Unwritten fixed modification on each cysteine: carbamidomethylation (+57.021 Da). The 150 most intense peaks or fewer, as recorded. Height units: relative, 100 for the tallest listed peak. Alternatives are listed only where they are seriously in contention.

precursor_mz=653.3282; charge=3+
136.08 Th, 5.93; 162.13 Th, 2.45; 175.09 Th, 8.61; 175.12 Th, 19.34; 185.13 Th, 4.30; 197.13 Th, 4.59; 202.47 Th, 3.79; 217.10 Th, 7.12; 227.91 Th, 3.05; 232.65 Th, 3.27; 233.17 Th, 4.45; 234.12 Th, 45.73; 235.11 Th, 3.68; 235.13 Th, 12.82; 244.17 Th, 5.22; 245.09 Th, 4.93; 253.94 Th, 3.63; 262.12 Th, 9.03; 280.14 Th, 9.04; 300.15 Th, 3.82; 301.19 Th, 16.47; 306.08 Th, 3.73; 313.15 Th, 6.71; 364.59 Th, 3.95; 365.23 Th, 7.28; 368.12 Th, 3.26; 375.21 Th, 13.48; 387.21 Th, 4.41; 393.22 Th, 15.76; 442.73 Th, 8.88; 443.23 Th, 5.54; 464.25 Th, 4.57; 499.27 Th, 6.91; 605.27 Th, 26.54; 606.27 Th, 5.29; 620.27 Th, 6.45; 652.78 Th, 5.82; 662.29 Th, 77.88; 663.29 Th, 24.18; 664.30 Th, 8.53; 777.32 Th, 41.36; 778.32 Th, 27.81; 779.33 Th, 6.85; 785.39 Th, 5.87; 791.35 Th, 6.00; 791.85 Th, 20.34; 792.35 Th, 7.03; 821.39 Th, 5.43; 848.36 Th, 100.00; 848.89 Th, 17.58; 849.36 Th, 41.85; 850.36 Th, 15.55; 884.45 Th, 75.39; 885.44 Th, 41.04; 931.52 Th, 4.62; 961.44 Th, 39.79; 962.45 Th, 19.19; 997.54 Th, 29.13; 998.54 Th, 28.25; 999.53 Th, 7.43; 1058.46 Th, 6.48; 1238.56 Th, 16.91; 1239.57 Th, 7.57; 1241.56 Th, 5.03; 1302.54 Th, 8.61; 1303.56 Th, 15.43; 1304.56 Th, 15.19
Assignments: 175.12 y1 +R, 605.27 y5, 662.29 y6 +G, 777.32 y7 +D, 848.36 y8 +A, 961.44 y9 +I, 884.45 b9, 442.73 b9²⁺, 997.54 b10 +I, 499.27 b10²⁺, 185.13 internal IA, 443.23 b9²⁺ isotope, 606.27 y5 isotope, 663.29 y6 isotope, 664.30 y6 2nd isotope, 778.32 y7 isotope, 849.36 y8 isotope, 850.36 y8 2nd isotope, 885.44 b9 isotope, 962.45 y9 isotope, 998.54 b10 isotope, 999.53 b10 2nd isotope
Match: VGDKVEAGQIIADGPSMDR [90%]
Chemical formula: C81H136N24O30S | Precursor error: +2.7 ppm | Intensity explained: 63% | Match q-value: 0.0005 | Species: Helicobacter pylori | Precursor neutral mass: 1956.963 Da
Likely interfering peptide: NFIAAHPM(ox)CGTEFYGPK (3+), giving 244.17 y2, 262.12 b2, 301.19 y3, 375.21 b3, 464.25 y4, 1058.46 b9

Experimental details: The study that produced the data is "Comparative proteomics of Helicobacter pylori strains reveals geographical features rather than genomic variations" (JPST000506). Conditions of this sample: organism: Helicobacter pylori. Protein digestion was performed with trypsin.